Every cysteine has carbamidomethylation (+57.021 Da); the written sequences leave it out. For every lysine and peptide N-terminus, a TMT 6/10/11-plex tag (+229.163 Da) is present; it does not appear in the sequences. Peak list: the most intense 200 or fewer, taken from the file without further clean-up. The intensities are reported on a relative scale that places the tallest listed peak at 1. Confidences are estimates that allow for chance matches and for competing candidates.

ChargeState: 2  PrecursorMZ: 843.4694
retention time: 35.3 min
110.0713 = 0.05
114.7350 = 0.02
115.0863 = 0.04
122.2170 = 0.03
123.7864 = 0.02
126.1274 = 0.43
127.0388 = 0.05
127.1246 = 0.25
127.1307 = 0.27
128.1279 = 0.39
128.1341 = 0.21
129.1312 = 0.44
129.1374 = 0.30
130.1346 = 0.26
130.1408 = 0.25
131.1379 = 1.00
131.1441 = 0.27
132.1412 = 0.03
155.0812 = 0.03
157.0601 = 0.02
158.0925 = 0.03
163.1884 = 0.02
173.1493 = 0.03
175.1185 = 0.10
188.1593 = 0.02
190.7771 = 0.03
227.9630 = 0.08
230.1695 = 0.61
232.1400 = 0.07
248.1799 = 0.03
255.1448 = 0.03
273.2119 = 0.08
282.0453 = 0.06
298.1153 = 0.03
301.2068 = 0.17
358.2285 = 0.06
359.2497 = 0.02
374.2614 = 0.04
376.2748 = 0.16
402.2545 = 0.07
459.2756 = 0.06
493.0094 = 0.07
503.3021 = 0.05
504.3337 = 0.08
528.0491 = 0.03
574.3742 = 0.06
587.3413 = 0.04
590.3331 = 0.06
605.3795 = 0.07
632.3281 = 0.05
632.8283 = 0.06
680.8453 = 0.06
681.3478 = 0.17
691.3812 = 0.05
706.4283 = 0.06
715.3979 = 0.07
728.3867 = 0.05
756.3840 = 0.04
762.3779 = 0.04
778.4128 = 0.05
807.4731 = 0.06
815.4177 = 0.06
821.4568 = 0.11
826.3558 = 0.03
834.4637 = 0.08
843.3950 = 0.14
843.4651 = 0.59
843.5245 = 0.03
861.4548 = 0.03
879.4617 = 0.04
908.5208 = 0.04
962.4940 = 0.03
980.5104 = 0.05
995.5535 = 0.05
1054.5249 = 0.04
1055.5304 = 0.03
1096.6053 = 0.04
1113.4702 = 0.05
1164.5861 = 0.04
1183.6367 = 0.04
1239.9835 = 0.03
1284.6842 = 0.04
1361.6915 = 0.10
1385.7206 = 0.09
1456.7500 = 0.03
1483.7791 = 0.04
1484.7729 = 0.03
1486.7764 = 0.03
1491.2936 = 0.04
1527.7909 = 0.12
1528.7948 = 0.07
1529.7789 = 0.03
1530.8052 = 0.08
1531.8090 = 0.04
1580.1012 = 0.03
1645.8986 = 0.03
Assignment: ATTSTSTTTTQK
Conf.: confident
Next best: none in contention
PTMs: only the fixed ones
Formula: C64[13C]8H126N16[15N]2O27
Monoisotopic mass: 1684.9249 Da
Error: -0.4 ppm
Explained intensity: 71%
Residues the ladder does not order: none
What each peak is: 131.1379 (tag reporter); 230.1695 (intact tag); 843.4651 (precursor^2); 129.1312 (tag reporter); 126.1274 (tag reporter); 128.1279 (tag reporter); 129.1374 (tag reporter); 127.1307 (tag reporter); 131.1441 (tag reporter); 130.1346 (tag reporter); 127.1246 (tag reporter); 130.1408 (tag reporter); 128.1341 (tag reporter); 301.2068 (b_1); 376.2748 (y_1); 1385.7206 (y_11); 273.2119 (a_1); 504.3337 (y_2); 834.4637 (precursor-H2O^2); 402.2545 (b_2); 605.3795 (y_3); 706.4283 (y_4); 807.4731 (y_5); 590.3331 (b_4); 503.3021 (b_3); 980.5104 (b_8); 778.4128 (b_6); 995.5535 (y_7); 691.3812 (b_5); 1183.6367 (y_9); 1284.6842 (y_10); 1096.6053 (y_8); 908.5208 (y_6); 879.4617 (b_7); 374.2614 (a_2); 1164.5861 (b_10-H2O); 861.4548 (b_7-H2O); 962.4940 (b_8-H2O); 132.1412 (tag reporter isotope); 359.2497 (y_1-NH3)

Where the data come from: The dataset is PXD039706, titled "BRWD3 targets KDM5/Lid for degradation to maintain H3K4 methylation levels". Species of origin: Drosophila melanogaster. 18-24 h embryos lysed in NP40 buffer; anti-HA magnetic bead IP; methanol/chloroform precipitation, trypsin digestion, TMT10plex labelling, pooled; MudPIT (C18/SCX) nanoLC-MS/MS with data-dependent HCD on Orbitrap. Sample conditions: material: embryos; time: 18-24 h after egg laying; extract: anti-HA immunoprecipitation; mixed conditions: BRWD3-HA IP and Oregon-R control IP, 3 replicates each. Enzymatic digestion was performed using trypsin. Instrument used: Orbitrap Fusion. Fragmentation used: HCD.